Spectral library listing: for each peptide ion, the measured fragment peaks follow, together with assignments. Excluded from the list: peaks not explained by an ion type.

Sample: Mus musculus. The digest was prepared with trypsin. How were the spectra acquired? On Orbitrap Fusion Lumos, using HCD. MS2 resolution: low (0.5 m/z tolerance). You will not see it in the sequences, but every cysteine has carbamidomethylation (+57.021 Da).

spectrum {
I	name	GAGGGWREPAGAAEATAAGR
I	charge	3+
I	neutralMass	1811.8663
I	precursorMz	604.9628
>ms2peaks
129.15 | 40 (b2)
175.16 | 34 (y1)
303.14 | 18 (y3)
374.17 | 33 (y4)
470.40 | 22 (b10 2+)
475.24 | 51 (y5)
476.21 | 17 (y5 isotope)
498.73 | 50 (b11 2+)
534.33 | 37 (b12 2+)
546.32 | 81 (y6)
560.79 | 18 (b13-H2O 2+)
599.21 | 32 (parent-H2O 3+)
664.48 | 17 (y14 2+)
675.29 | 57 (y7)
676.35 | 24 (y7 isotope)
746.41 | 35 (y8)
747.35 | 21 (y8 isotope)
771.29 | 28 (b8)
791.41 | 18 (b18 2+)
843.08 | 100 (y18 2+)
939.39 | 28 (b10)
996.52 | 41 (b11)
}
How sure: firm

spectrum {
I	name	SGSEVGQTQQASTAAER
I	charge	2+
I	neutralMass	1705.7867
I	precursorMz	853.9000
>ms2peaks
145.05 | 100 (b2)
175.14 | 42 (y1)
304.18 | 21 (y2)
333.11 | 24 (a4)
343.06 | 66 (b4-H2O)
358.07 | 16 (y3-NH3)
361.05 | 71 (b4)
362.08 | 16 (b4 isotope)
375.14 | 27 (y3)
432.19 | 29 (a5)
442.19 | 30 (b5-H2O)
446.19 | 25 (y4)
547.20 | 23 (y5)
634.26 | 62 (y6)
705.36 | 68 (y7)
706.30 | 19 (y7 isotope)
728.20 | 15 (b8-H2O)
833.37 | 79 (y8)
834.30 | 18 (y8 isotope)
845.10 | 27 (parent-H2O 2+)
961.47 | 51 (y9)
1062.48 | 22 (y10)
1247.52 | 32 (y12)
1248.62 | 18 (y12 isotope)
}
How sure: firm

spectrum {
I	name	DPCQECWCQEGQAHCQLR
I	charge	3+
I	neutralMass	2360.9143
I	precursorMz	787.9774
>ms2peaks
159.07 | 24 (imm. W)
175.15 | 34 (y1)
185.10 | 59 (a2)
213.12 | 35 (b2)
288.19 | 15 (y2)
355.06 | 19 (b3-H2O)
357.29 | 24 (y5 2+)
373.12 | 58 (b3)
416.23 | 27 (y3)
485.29 | 40 (y8 2+)
501.17 | 20 (b4)
549.88 | 23 (y9 2+)
576.20 | 70 (y4)
577.23 | 22 (y4 isotope)
630.23 | 34 (b5)
684.93 | 20 (y11-H2O 2+)
693.79 | 55 (y11 2+)
713.30 | 64 (y5)
714.25 | 36 (y5 isotope)
749.90 | 69 (y17 3+)
784.26 | 69 (y6)
785.33 | 32 (y6 isotope)
867.01 | 100 (y13 2+)
912.42 | 20 (y7)
931.36 | 34 (y14 2+)
969.37 | 45 (y8)
970.39 | 24 (y8 isotope)
}
How sure: firm